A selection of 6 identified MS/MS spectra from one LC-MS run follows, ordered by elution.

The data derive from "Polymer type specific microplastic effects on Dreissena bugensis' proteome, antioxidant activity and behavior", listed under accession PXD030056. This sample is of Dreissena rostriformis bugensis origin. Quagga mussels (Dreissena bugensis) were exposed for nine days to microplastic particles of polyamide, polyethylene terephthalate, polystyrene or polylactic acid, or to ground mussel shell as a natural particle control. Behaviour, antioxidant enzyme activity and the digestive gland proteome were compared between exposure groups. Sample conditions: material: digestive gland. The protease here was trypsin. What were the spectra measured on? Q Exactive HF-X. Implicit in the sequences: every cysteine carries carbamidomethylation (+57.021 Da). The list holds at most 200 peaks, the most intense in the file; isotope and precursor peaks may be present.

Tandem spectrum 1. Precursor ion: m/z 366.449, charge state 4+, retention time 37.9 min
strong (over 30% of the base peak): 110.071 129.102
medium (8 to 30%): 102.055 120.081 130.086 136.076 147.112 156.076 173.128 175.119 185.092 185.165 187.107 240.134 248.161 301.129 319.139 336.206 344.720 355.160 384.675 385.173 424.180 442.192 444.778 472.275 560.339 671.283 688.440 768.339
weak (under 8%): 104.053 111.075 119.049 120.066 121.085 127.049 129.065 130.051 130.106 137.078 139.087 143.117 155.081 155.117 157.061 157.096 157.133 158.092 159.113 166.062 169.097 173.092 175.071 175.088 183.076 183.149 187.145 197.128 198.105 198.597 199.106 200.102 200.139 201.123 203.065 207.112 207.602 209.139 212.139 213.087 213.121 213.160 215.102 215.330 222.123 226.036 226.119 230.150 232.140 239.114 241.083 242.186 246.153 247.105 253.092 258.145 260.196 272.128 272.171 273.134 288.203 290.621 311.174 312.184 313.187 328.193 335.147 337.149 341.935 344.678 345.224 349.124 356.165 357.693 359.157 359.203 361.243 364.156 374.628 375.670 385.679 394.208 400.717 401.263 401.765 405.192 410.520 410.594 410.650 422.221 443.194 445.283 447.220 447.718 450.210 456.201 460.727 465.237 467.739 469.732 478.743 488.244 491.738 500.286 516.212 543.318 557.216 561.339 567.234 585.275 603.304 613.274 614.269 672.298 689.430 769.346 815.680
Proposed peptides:
- EKDSDSLKAQLTK - 99%
Fragment annotation: 129.102 = y1-H2O; 147.112 = y1; 560.339 = y5; 130.086 = y1-NH3; 248.161 = y2; 442.192 = b4-H2O; 240.134 = b2-H2O; 688.440 = y6; 344.720 = y6(2+); 102.055 = a1; 355.160 = b3-H2O; 444.778 = y8(2+); 472.275 = y4-NH3; 336.206 = y6-NH3(2+); 561.339 = y5 13C; 130.106 = y1-H2O 13C; 361.243 = y3; 230.150 = y6(3+); 401.263 = y7(2+); 356.165 = b3-H2O 13C; 557.216 = b5-H2O; 345.224 = y6(2+) 13C; 401.765 = y7(2+) 13C; 443.194 = b4-H2O 13C; 445.283 = y8(2+) 13C; 543.318 = y5-NH3; 258.145 = b2; 313.187 = int(AQL)

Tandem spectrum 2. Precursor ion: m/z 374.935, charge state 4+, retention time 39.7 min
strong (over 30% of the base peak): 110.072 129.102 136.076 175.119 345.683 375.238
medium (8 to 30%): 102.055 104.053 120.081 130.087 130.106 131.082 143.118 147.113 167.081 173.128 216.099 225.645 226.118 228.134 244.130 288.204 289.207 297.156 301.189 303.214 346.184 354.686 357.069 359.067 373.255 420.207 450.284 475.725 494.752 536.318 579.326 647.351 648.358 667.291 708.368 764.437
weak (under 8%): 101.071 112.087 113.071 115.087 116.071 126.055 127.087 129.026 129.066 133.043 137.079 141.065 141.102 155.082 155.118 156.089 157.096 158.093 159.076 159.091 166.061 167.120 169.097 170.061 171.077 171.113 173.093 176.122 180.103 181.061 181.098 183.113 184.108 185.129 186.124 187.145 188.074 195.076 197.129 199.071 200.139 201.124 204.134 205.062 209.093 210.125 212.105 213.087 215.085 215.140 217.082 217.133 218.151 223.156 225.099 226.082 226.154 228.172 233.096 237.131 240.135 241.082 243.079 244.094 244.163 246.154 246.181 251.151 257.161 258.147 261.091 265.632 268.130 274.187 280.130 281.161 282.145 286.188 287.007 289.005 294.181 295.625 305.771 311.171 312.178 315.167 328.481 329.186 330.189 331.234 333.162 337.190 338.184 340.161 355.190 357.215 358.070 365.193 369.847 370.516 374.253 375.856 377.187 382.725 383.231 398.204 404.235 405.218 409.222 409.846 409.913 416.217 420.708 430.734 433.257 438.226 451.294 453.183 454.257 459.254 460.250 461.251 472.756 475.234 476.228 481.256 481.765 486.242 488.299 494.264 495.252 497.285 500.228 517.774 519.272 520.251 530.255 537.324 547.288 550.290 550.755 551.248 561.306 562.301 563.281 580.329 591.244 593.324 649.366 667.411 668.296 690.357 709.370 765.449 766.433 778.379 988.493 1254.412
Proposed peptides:
- DKATNQMEEFKR - 99%
Fragment annotation: 175.119 = y1; 345.683 = y5-H2O(2+); 120.081 = Imm-F; 450.284 = y3; 579.326 = y4; 708.368 = y5; 303.214 = y2; 225.645 = y3(2+); 104.053 = Imm-M; 102.055 = Imm-E; 346.184 = y5-H2O(2+) 13C; 226.118 = b2-H2O; 475.725 = y7-NH3(2+); 301.189 = int(KAT); 244.130 = b2; 297.156 = b3-H2O; 354.686 = y5(2+); 420.207 = y6(2+); 476.228 = y7-NH3(2+) 13C; 475.234 = y7-H2O(2+); 281.161 = y4-H2O(2+); 315.167 = b3; 709.370 = y5 13C; 101.071 = Imm-Q; 158.093 = y1-NH3; 398.204 = b4-H2O; 112.087 = Imm-R-NH3; 690.357 = y5-H2O; 416.217 = b4; 355.190 = y5(2+) 13C; 580.329 = y4 13C; 286.188 = y2-NH3; 176.122 = y1 13C; 562.301 = y4-NH3; 530.255 = b5; 433.257 = y3-NH3; 265.632 = b5(2+); 420.708 = y6(2+) 13C; 217.133 = y3-NH3(2+)

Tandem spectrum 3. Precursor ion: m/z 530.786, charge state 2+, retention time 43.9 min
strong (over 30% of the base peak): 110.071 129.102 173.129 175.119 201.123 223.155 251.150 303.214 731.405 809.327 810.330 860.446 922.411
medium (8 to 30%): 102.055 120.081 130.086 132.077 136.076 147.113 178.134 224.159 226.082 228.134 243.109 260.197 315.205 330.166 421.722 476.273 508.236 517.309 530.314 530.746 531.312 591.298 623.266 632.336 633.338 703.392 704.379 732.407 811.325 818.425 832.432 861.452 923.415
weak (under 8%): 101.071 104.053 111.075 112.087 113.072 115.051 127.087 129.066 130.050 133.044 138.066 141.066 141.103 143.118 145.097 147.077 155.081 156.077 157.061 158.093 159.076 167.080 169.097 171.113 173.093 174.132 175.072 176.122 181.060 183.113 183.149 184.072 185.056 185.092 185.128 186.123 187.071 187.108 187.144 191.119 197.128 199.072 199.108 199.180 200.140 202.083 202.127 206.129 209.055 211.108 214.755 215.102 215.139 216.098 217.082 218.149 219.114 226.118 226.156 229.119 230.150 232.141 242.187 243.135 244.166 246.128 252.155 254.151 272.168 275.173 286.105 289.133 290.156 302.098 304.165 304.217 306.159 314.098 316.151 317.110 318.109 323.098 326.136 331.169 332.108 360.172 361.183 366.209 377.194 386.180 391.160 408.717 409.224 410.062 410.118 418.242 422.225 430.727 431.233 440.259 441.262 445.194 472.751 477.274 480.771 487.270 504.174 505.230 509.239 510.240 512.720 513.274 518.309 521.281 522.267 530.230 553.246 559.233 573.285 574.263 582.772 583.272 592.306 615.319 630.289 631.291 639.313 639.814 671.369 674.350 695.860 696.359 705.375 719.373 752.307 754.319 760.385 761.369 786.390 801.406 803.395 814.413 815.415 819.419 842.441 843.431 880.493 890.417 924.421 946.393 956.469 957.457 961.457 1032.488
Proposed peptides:
- SLEVDVDKR - 99%
Fragment annotation: 173.129 = a2; 303.214 = y2; 201.123 = b2; 860.446 = y7; 175.119 = y1; 731.405 = y6; 632.336 = y5; 861.452 = y7 13C; 330.166 = b3; 517.309 = y4; 732.407 = y6 13C; 421.722 = y7-H2O(2+); 102.055 = Imm-E; 633.338 = y5 13C; 842.441 = y7-H2O; 174.132 = a2 13C; 183.113 = b2-H2O; 304.217 = y2 13C; 430.727 = y7(2+); 158.093 = y1-NH3; 418.242 = y3; 422.225 = y7-H2O(2+) 13C; 202.127 = b2 13C; 522.267 = parent-NH3(2+); 487.270 = y8(2+); 176.122 = y1 13C; 112.087 = Imm-R-NH3; 366.209 = y6(2+); 431.233 = y7(2+) 13C; 518.309 = y4 13C; 331.169 = b3 13C

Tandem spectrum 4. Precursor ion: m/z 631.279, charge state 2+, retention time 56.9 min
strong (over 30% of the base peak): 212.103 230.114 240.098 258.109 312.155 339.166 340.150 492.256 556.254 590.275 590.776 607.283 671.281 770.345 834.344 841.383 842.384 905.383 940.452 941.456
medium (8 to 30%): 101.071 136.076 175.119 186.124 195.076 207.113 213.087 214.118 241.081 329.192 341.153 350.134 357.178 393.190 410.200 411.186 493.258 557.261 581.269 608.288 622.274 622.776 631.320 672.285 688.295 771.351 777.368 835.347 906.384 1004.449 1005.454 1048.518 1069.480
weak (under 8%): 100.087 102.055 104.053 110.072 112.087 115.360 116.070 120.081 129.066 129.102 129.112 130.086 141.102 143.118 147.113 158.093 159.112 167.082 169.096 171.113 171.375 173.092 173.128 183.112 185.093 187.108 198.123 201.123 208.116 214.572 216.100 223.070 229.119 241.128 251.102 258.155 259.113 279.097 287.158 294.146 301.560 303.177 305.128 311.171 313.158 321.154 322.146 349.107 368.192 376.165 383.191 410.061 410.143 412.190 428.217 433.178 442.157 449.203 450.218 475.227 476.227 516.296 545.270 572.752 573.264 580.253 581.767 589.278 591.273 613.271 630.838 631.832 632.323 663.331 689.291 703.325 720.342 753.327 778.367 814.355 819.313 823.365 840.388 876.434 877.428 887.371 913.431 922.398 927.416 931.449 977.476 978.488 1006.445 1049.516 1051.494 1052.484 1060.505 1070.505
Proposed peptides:
- QEVAYDYAM[+15.9949]R - 99%
Fragment annotation: 841.383 = y7-CH4SO; 940.452 = y8-CH4SO; 770.345 = y6-CH4SO; 340.150 = b3-NH3; 492.256 = y4-CH4SO; 240.098 = b2-H2O; 607.283 = y5-CH4SO; 258.109 = b2; 671.281 = y5; 230.114 = a2; 834.344 = y6; 556.254 = y4; 905.383 = y7; 941.456 = y8-CH4SO 13C; 842.384 = y7-CH4SO 13C; 339.166 = b3-H2O; 771.351 = y6-CH4SO 13C; 136.076 = Imm-Y; 241.081 = b2-NH3; 175.119 = y1; 1004.449 = y8; 357.178 = b3; 622.274 = parent-H2O(2+); 906.384 = y7 13C; 410.200 = b4-H2O; 411.186 = b4-NH3; 622.776 = parent-H2O(2+) 13C; 835.347 = y6 13C; 688.295 = b6-H2O; 493.258 = y4-CH4SO 13C; 393.190 = y3; 1005.454 = y8 13C; 608.288 = y5-CH4SO 13C; 101.071 = a1; 672.285 = y5 13C; 341.153 = b3-NH3 13C; 557.261 = y4 13C; 350.134 = int(AYD); 329.192 = y3-CH4SO; 143.118 = int(VA-CO); 171.113 = int(VA); 279.097 = int(YD); 158.093 = y1-NH3; 376.165 = y3-NH3; 201.123 = int(EV-CO); 102.055 = Imm-E; 259.113 = b2 13C; 251.102 = int(YD-CO); 922.398 = b8-H2O; 412.190 = b4-NH3 13C; 258.155 = y2-CH4SO; 449.203 = int(VAYD); 887.371 = y7-H2O; 305.128 = y2-NH3; 112.087 = Imm-R-NH3; 573.264 = b5-H2O; 229.119 = int(EV); 104.053 = Imm-M; 428.217 = b4; 129.112 = Imm-R

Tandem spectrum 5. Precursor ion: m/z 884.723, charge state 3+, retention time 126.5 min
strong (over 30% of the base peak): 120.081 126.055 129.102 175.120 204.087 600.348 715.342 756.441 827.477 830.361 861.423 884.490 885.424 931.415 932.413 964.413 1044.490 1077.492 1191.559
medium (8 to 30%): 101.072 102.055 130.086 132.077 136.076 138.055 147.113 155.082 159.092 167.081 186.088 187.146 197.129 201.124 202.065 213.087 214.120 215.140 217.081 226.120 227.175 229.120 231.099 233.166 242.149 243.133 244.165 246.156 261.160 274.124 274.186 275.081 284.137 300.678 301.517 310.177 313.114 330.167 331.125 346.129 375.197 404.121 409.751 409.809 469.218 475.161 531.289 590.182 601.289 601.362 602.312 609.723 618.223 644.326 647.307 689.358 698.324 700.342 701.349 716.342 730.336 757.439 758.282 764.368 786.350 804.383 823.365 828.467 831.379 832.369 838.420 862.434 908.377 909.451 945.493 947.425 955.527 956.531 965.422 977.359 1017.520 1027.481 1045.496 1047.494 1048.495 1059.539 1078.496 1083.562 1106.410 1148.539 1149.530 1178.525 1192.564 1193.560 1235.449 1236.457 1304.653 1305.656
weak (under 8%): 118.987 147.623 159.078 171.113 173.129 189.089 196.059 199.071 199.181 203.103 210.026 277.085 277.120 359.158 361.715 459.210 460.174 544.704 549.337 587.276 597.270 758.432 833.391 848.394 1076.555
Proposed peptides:
- NCEADSVNSEEILFLTDNPEEAR - 90%
Fragment annotation: 931.415 = y8; 120.081 = Imm-F; 830.361 = y7; 715.342 = y6; 175.120 = y1; 1044.490 = y9; 1191.559 = y10; 932.413 = y8 13C; 1192.564 = y10 13C; 1045.496 = y9 13C; 1235.449 = b11; 601.289 = y5; 716.342 = y6 13C; 246.156 = y2; 275.081 = b2; 102.055 = Imm-E; 1304.653 = y11; 1193.560 = y10 13C2; 1236.457 = b11 13C; 475.161 = b4; 1305.656 = y11 13C; 838.420 = y14(2+); 330.167 = int(LTD); 644.326 = y11-NH3(2+); 1106.410 = b10; 590.182 = b5; 698.324 = y6-NH3; 313.114 = int(NSE-H2O); 404.121 = b3; 1027.481 = y9-NH3; 331.125 = int(NSE); 758.282 = b7-H2O; 977.359 = b9; 375.197 = y3; 587.276 = y10-H2O(2+); 459.210 = int(SEEI)

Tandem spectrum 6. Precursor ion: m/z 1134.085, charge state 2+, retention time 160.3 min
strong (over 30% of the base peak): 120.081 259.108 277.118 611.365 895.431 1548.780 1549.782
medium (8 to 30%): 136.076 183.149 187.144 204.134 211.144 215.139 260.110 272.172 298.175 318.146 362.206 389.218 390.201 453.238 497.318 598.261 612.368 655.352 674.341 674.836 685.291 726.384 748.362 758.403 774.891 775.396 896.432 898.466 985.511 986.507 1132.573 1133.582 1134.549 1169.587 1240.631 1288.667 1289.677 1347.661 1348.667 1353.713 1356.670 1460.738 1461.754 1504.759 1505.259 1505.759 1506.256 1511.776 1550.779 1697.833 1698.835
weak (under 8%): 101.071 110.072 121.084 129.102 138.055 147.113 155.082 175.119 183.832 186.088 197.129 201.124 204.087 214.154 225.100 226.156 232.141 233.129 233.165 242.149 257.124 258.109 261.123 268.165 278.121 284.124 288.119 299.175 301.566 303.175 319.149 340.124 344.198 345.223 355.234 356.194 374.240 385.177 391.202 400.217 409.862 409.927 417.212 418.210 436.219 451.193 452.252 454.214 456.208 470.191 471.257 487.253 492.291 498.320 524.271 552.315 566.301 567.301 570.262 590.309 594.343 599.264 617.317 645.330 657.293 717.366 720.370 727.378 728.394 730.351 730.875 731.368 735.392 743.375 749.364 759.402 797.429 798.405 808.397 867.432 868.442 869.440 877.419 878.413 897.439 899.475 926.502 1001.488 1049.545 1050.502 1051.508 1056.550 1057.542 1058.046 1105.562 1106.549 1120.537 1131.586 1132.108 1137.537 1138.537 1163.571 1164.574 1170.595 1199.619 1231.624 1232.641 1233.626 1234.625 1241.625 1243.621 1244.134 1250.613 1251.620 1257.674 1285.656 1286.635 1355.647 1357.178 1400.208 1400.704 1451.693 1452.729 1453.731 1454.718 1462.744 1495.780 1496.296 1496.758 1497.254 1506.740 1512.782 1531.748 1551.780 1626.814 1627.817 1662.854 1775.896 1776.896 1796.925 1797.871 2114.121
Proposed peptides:
- TLGQAVADGTIANESLAYFLGR - 99%
Fragment annotation: 120.081 = Imm-F; 1240.631 = y11; 136.076 = Imm-Y; 726.384 = y6; 1511.776 = y14; 453.238 = b5-H2O; 1698.835 = y16 13C; 1169.587 = y10; 187.144 = a2; 1697.833 = y16; 215.139 = b2; 1353.713 = y12; 655.352 = y5; 492.291 = y4; 471.257 = b5; 1626.814 = y15; 926.502 = y8; 1241.625 = y11 13C; 121.084 = Imm-F 13C; 232.141 = y2; 1512.782 = y14 13C; 175.119 = y1; 101.071 = Imm-Q; 197.129 = b2-H2O; 1170.595 = y10 13C; 1627.817 = y15 13C; 1775.896 = b18; 400.217 = b4; 345.223 = y3; 1796.925 = y17; 1776.896 = b18 13C; 552.315 = b6-H2O